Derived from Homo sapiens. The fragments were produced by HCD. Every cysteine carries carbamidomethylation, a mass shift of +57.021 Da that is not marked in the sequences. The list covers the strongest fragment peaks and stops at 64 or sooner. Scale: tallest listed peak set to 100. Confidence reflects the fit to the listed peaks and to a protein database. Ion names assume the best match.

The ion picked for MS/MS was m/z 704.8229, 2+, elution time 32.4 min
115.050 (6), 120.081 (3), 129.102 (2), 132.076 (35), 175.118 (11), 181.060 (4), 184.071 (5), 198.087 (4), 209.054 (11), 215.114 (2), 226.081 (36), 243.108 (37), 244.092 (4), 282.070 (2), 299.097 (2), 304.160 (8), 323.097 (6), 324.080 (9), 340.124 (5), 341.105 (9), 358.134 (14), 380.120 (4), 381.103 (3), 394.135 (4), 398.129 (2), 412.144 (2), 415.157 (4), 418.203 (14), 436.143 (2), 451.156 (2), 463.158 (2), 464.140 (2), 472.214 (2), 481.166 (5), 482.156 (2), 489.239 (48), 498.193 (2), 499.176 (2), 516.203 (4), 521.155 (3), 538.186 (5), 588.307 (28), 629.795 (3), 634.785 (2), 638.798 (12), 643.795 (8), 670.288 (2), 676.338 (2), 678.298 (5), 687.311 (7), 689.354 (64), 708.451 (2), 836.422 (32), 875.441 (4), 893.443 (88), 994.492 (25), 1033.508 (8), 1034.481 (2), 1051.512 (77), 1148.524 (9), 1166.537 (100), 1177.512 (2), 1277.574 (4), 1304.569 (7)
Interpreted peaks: 1166.537 is y11 | 893.443 is y8 | 1051.512 is y10 | 689.354 is y6 | 489.239 is y4 | 243.108 is b2 | 226.081 is b2-17 | 836.422 is y7 | 588.307 is y5 | 994.492 is y9 | 418.203 is y3 | 358.134 is b3 | 638.798 is y12-18^2+ | 175.118 is y1 | 341.105 is b3-17 | 1148.524 is y11-18 | 1033.508 is y10-18 | 304.160 is y2 | 340.124 is b3-18 | 415.157 is b4 | 244.092 is internal-QD | 516.203 is b5 | 1277.574 is y12-17 | 120.081 is imm(F) | 1034.481 is y10-17 | 499.176 is b5-17 | 498.193 is b5-18 | 215.114 is a2 | 472.214 is y4-17 | 398.129 is b4-17
Hits: {"NQDGTGFTVANER": 0.99}
Modified residues: none
Calculated monoisotopic mass: 1407.6379 Da
Source protein: Protein Wnt-2 (WNT2, P09544)
Neutral mass: 1407.631 Da